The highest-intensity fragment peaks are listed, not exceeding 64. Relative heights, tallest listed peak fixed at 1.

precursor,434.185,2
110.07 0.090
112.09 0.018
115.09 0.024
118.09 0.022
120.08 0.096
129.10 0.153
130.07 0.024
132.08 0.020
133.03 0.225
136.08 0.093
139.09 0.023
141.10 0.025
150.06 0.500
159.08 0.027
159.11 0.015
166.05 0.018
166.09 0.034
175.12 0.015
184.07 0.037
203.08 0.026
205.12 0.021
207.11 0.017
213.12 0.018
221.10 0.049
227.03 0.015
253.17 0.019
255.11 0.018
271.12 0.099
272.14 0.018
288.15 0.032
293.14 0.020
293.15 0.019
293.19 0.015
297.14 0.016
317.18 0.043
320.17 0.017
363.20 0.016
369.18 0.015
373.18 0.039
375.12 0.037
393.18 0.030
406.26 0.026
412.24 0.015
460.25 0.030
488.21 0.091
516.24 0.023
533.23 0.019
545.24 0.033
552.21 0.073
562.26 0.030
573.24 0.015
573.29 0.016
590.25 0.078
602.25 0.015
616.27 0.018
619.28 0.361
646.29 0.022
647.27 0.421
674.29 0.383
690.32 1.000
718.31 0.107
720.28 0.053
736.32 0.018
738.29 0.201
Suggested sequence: MRMGGGGAM
Confidence in the match: 99%
PTMs: none
Theoretical neutral mass: 866.3561 Da
Bonds covered: 6 of 8
Precursor neutral mass: 866.355 Da
Ion assignments: 690.32: a8; 150.06: y1; 647.27: b7; 619.28: a7; 718.31: b8; 271.12: b2-NH3; 590.25: b6; 221.10: y2; 288.15: b2; 562.26: a6; 533.23: b5; 736.32: y8; 112.09: R-NH3 immonium

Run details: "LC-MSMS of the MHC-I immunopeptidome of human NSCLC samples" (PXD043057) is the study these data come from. The sample was taken from Homo sapiens. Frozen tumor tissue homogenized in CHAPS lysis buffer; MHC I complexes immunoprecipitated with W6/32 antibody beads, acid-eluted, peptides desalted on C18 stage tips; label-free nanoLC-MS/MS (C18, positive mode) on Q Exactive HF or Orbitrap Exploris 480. Experimental condition: material: lung tumor tissue; clinical group: non-small cell lung carcinoma; extract: MHC class I immunoprecipitation (W6/32), eluted peptides. Enzyme: none (no digestion step).